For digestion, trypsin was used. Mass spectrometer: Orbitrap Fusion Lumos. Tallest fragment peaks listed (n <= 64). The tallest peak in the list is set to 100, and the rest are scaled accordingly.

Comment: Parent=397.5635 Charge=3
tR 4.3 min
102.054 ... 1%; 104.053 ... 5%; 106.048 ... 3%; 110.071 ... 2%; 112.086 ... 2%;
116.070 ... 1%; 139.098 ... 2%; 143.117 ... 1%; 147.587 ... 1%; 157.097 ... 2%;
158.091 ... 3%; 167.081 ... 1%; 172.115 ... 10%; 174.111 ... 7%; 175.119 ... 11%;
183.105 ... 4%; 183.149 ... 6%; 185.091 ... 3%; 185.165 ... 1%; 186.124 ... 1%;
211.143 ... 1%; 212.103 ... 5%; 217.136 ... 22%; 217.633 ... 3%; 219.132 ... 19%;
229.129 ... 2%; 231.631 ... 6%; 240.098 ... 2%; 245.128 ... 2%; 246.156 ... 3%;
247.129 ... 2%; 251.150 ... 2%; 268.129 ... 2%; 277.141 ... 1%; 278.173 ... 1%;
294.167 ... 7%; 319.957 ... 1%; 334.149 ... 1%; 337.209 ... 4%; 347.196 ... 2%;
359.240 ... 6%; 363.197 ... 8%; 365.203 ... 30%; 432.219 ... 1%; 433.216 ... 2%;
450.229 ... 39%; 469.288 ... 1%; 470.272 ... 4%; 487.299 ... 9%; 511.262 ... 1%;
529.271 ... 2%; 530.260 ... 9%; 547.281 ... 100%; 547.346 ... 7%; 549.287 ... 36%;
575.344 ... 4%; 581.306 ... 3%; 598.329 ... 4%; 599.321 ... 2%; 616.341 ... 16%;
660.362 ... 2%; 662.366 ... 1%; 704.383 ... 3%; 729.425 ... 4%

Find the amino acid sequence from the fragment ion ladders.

The precursor at m/z 397.5635, charge 3+, has a neutral mass of 1189.669 Da.

y series, C-terminal residue first, counted from water plus a proton (19.018):
y1 175.119: +156.101 = R
y2 246.156: +71.037 = A
y3 359.240: +113.084 = L/I
y4 487.299: +128.059 = Q
y5 616.341: +129.042 = E
y6 729.425: +113.084 = L/I
How far from the last y ion to MH+? 461.25 = residues left unassigned

b ions: N-terminus first, starting mass one proton (1.007):
b2 294.167: +293.160 = tentatively H + R, order unknown
b3 365.203: +71.036 = A
b5 575.344: +210.141 = tentatively L/I + P, order unknown
b6 704.383: +129.039 = E

From b 365.203, y 729.425 and the neutral mass: 97.06 = P

Combined: {293.160}APLEQLAR. These steps give only the mass of each gap. L stands for leucine or isoleucine, which have the same mass.

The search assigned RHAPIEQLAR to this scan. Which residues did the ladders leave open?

293.160 = RH (calculated 293.160)
Its calculated mass is 1189.668 Da, and the precursor gives 1189.669.

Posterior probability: 99%
Identified fragments: 175.119 (y_1) | 246.156 (y_2) | 359.240 (y_3) | 487.299 (y_4) | 616.341 (y_5) | 729.425 (y_6) | 294.167 (b_2) | 147.587 (b_2++) | 365.203 (b_3) | 183.105 (b_3++) | 231.631 (b_4++) | 575.344 (b_5) | 704.383 (b_6) | 158.091 (y_1-NH3) | 229.129 (y_2-NH3) | 469.288 (y_4-H2O) | 470.272 (y_4-NH3) | 598.329 (y_5-H2O) | 599.321 (y_5-NH3) | 277.141 (b_2-NH3) | 347.196 (b_3-H2O) | 337.209 (a_3) | 547.346 (a_5) | 102.054 (immonium E) | 110.071 (immonium H) | 112.086 (immonium R-NH3)